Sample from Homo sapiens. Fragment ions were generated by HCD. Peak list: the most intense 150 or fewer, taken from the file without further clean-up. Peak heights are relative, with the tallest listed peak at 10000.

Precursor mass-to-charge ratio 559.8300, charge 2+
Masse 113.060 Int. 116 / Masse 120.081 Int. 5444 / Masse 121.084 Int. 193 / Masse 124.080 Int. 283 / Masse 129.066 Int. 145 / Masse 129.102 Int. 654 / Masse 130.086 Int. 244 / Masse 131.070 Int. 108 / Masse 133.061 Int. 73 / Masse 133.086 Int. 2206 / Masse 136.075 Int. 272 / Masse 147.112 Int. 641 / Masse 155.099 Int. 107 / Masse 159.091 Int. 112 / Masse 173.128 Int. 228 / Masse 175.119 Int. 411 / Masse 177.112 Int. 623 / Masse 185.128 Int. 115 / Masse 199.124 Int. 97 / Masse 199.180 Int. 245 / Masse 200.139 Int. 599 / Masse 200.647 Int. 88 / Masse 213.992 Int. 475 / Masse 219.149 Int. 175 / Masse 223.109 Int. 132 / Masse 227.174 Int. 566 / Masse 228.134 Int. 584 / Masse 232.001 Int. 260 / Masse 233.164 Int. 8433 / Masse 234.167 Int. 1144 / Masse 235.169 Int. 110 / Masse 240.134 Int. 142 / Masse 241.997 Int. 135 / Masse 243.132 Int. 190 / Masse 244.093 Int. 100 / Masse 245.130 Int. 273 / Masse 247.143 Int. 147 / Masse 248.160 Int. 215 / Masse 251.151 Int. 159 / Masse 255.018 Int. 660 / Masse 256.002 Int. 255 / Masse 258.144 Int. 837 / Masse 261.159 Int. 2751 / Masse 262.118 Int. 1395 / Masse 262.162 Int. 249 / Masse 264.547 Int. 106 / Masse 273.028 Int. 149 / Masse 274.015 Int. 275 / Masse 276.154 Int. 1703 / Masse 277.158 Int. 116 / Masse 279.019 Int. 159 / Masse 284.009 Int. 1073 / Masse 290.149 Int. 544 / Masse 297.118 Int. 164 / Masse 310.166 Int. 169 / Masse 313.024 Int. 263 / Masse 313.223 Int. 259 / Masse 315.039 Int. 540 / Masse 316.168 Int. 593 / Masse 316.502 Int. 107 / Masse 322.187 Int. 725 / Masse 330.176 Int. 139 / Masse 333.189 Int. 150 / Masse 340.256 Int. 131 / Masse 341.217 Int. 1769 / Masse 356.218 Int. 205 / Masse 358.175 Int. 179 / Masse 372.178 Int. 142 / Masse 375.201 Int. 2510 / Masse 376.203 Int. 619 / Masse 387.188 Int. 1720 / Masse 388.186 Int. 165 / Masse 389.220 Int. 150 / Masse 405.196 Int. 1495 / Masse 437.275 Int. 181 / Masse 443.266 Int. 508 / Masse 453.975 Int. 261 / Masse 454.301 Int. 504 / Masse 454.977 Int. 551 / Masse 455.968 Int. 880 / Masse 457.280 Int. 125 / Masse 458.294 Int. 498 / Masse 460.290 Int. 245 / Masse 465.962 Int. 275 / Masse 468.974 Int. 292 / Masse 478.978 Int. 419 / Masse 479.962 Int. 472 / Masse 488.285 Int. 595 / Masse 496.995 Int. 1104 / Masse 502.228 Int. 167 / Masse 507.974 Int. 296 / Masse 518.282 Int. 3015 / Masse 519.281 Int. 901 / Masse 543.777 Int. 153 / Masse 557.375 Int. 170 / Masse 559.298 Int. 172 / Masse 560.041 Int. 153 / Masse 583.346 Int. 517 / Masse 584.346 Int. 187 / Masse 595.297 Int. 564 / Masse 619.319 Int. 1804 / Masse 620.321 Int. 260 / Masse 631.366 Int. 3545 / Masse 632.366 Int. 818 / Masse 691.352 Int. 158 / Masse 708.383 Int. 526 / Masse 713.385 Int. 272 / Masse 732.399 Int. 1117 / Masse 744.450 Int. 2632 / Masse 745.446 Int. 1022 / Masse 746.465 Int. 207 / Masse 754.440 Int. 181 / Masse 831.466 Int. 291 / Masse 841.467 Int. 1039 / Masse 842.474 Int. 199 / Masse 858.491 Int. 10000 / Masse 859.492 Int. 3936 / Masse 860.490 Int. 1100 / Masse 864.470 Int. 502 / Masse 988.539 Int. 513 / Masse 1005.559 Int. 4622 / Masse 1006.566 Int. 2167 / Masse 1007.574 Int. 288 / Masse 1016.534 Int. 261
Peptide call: IFNLLLEEK
Confidence: 0.90
Runners-up: none
PTMs: none
Elemental formula: C53H87N11O15
Intensity explained: 71%
Backbone bonds with an ion: 8 of 8
Residues the ladder does not order: none
Assignments: y7 at 858.491 | a2 at 233.164 | imm. F at 120.081 | y8 at 1005.559 | y7 iso1 at 859.492 | y5 at 631.366 | y4 at 518.282 | b2 at 261.159 | y6 at 744.450 | b3 at 375.201 | y8 iso1 at 1006.566 | internal-NLL at 341.217 | y3-18 at 387.188 | y2 at 276.154 | y3 at 405.196 | internal-FN at 262.118 | a2 iso1 at 234.167 | y7 iso2 at 860.490 | y7-17 at 841.467 | y4 iso1 at 519.281 | y2-18 at 258.144 | y5 iso1 at 632.366 | y1-18 at 129.102 | y1 at 147.112 | b3 iso1 at 376.203 | internal-NL-28 at 200.139 | b4 at 488.285 | internal-NL at 228.134 | internal-LL at 227.174 | y8-17 at 988.539 | internal-NLLL at 454.301 | y8 iso2 at 1007.574 | b2 iso1 at 262.162 | a4 at 460.290 | internal-LL-28 at 199.180 | y1-17 at 130.086 | internal-LLE at 356.218 | y7-17 iso1 at 842.474 | imm. F iso1 at 121.084 | internal-LE at 243.132 | b3-17 at 358.175 | internal-LEE at 372.178 | internal-LLL at 340.256 | y2 iso1 at 277.158 | a2 iso2 at 235.169